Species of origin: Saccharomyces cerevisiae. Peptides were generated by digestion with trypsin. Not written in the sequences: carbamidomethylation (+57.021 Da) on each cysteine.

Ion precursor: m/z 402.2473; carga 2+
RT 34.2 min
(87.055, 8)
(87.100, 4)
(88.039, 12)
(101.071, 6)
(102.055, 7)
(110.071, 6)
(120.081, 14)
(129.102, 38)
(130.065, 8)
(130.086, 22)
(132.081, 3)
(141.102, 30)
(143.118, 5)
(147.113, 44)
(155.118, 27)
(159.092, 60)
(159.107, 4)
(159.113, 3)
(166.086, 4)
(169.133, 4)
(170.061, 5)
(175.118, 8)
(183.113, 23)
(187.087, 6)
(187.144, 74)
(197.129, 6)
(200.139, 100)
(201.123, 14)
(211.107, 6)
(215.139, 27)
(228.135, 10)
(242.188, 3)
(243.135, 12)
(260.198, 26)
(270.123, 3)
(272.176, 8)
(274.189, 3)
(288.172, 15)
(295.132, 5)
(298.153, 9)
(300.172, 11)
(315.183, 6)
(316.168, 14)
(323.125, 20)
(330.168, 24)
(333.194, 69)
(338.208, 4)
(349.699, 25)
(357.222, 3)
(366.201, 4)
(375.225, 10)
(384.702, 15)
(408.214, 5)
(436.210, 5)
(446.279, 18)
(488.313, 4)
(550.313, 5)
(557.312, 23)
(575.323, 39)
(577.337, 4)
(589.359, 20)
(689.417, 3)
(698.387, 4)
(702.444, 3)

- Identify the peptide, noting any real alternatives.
    TLTLDLK | very strong, 99%

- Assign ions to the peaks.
  88.039	imm(D)
129.102	y1-H2O+
130.086	y1-NH3+
147.113	y1+
187.144	a2+
197.129	b2-H2O+
215.139	b2+
242.188	y2-H2O+
260.198	y2+
330.168	TLD internal
375.225	y3+
488.313	y4+
589.359	y5+
702.444	y6+